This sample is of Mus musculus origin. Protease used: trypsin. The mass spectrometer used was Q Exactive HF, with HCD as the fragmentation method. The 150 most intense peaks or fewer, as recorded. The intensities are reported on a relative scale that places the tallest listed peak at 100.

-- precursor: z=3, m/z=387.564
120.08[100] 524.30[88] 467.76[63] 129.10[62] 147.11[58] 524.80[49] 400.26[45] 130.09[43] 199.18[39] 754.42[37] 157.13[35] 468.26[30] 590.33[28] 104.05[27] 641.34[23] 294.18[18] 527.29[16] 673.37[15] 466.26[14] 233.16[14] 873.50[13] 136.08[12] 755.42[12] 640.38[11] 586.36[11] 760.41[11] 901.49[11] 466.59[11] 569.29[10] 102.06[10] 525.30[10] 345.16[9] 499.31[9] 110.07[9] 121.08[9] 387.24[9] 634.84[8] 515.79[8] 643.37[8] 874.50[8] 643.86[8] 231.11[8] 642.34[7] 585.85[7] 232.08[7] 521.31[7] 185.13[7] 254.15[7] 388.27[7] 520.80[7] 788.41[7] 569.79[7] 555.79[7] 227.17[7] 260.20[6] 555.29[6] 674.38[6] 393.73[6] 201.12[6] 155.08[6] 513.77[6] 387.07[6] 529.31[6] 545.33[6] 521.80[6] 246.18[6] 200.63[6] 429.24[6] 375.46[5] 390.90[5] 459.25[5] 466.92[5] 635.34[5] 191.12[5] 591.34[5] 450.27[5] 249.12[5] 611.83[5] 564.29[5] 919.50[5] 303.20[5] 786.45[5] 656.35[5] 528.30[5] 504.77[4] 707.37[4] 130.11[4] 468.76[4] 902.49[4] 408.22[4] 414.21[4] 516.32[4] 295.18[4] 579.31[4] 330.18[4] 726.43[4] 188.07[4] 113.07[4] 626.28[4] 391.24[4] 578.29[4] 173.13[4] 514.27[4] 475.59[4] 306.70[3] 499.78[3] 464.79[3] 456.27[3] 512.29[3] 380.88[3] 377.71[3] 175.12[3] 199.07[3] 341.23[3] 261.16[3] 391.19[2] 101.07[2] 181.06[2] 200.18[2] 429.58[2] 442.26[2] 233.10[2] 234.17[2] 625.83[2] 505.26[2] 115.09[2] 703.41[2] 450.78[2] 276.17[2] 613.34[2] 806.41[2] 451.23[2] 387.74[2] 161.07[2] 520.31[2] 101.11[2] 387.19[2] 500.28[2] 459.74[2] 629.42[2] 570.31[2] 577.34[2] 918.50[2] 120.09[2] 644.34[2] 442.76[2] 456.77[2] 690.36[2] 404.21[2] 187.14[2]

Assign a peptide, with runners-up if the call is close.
{"ILARGEINFK": "99%"}

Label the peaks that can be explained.
Imm-F = 120.08; y9++ = 524.30; y8++ = 467.76; y1-H2O = 129.10; y1 = 147.11; y9++ iso1 = 524.80; y1-NH3 = 130.09; a2 = 199.18; y8++ iso1 = 468.26; y2 = 294.18; b6 = 640.38; Imm-E = 102.06; y9++ iso2 = 525.30; Imm-F iso1 = 121.08; y9-NH3++ = 515.79; y4 = 521.31; b2 = 227.17; y8-NH3++ = 459.25; y6 = 707.37; y1-H2O iso1 = 130.11; y8++ iso2 = 468.76; y3 = 408.22; internal ARGE = 414.21; y2 iso1 = 295.18; internal LAR = 341.23; y4++ = 261.16; y3-NH3 = 391.19; a2 iso1 = 200.18; y2-H2O = 276.17; Imm-K = 101.11; y8-NH3++ iso1 = 459.74

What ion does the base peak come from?
The peak at m/z 120.08 is Imm-F: the immonium ion of phenylalanine.

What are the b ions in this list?
b2 and b6.

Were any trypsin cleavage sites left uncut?
1; cleavage was missed after R4.